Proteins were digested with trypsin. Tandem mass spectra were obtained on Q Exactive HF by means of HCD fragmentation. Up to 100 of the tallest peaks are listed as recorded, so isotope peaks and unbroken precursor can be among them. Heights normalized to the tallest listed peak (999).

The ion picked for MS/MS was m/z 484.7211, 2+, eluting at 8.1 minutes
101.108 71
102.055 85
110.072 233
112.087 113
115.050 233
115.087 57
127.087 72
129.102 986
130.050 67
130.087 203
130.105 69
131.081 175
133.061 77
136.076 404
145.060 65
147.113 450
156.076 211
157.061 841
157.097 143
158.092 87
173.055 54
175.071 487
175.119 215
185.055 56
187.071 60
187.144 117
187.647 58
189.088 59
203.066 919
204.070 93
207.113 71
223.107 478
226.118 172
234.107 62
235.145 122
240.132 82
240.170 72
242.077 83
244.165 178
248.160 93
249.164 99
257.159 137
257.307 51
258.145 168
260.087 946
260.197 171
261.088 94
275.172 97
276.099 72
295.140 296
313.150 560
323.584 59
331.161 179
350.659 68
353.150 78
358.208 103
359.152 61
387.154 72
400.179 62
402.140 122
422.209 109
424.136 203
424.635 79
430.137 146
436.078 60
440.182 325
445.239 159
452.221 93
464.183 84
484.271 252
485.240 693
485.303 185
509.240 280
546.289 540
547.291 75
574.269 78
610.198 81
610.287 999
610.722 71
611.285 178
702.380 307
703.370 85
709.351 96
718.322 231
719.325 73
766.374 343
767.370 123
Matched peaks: 147.113 (y1 +K), 275.172 (y2 +Q), 422.209 (y3 +M(ox)), 509.240 (y4 +S), 610.287 (y5 +T), 709.351 (y6 +V), 766.374 (y7 +G), 203.066 (b2 +SD), 260.087 (b3 +G), 359.152 (b4 +V), 129.102 (y1-H2O), 130.087 (y1-NH3), 257.159 (y2-H2O), 258.145 (y2-NH3), 358.208 (y3-CH4SO), 445.239 (y4-CH4SO), 546.289 (y5-CH4SO), 702.380 (y7-CH4SO), 185.055 (b2-H2O), 242.077 (b3-H2O), 175.071 (a2), 331.161 (a4), 464.183 (internal-TSM(ox)Q), 101.108 (K immonium), 130.105 (y1-H2O+i), 204.070 (b2+i), 261.088 (b3+i), 547.291 (y5-CH4SO+i), 611.285 (y5+i)
Possible peptides: {"SDGVTSM(ox)QK": "99%"}
PTMs: oxidation on M7 | Share of listed intensity explained: 48% | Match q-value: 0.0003 | Order taken from the database: S1-D2